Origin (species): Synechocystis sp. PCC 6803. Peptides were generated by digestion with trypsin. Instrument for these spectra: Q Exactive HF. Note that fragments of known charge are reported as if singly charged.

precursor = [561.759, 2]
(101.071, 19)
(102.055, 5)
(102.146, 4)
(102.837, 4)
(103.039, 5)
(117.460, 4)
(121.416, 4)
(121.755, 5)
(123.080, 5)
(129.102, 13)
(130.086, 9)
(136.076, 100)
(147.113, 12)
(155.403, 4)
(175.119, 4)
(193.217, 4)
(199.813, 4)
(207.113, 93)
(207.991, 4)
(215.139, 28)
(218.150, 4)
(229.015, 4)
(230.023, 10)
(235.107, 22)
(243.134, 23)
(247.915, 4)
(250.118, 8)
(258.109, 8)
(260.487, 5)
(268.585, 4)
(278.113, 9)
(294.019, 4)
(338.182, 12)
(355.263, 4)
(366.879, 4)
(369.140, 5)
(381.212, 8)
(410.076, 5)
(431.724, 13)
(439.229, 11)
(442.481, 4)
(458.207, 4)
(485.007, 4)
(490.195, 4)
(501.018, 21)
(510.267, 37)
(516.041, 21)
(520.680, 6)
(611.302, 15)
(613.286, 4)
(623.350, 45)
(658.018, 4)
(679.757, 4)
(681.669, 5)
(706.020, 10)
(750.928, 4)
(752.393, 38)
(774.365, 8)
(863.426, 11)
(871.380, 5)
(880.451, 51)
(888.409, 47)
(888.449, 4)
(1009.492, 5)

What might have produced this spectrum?
AYNYTEYAK - confident

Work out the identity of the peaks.
102.055 -> Imm-E, 129.102 -> y1-H2O, 130.086 -> y1-NH3, 136.076 -> Imm-Y, 147.113 -> y1, 207.113 -> a2, 218.150 -> y2, 235.107 -> b2, 381.212 -> y3, 611.302 -> y5, 774.365 -> y6, 871.380 -> y7-NH3, 888.409 -> y7

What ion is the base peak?
At m/z 136.076: Imm-Y, corresponding to the immonium ion of tyrosine.